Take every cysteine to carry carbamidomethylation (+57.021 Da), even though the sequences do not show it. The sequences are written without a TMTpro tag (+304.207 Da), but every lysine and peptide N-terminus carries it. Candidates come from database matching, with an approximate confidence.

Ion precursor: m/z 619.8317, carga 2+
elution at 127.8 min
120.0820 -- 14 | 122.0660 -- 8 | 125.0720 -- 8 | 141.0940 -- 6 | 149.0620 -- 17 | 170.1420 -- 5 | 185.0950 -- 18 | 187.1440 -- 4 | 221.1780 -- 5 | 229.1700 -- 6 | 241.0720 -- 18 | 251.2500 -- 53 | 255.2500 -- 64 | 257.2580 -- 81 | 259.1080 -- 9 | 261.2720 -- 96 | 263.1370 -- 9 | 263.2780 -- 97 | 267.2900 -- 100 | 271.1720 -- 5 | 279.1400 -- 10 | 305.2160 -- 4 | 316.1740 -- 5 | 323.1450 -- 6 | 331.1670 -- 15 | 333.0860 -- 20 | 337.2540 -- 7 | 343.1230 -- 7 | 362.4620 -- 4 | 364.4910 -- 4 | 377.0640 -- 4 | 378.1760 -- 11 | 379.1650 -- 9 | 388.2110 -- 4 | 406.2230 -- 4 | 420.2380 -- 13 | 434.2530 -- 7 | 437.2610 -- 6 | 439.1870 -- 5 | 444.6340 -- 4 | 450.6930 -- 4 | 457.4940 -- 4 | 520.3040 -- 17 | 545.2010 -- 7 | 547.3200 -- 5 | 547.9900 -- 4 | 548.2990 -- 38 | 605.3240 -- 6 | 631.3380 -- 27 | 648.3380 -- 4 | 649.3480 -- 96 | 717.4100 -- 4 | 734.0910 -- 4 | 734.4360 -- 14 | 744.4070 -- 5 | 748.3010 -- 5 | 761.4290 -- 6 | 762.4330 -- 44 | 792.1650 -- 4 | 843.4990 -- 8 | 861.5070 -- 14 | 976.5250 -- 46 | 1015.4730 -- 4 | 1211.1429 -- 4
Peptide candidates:
1. DQTIVDPF - 98%
Mods: only the fixed ones | Theoretical neutral mass: 1237.6515 Da | Error: -2.1 ppm | Bonds covered: 6 of 7 | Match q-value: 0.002 | Precursor neutral mass: 1237.649 Da | Specificity: one end was not made by the enzyme
Peak assignments: imm F 120.0820 | y2 263.1370 | intact tag 305.2160 | b1 420.2380 | a2 520.3040 | b2 548.2990 | b3-H2O 631.3380 | b3 649.3480 | a4 734.4360 | b4-H2O 744.4070 | b4 762.4330 | b5-H2O 843.4990 | b5 861.5070 | b6 976.5250

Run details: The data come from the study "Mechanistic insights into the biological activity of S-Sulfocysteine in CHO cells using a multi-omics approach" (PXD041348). Sample origin: Cricetulus griseus. Sample details: run type: fraction series; strain: CHO-K1 GS; material: cells; extract: tryptic peptides, high pH reversed-phase fraction; fraction: fraction 1. Enzymatic digestion was performed using trypsin. The data come from timsTOF Pro.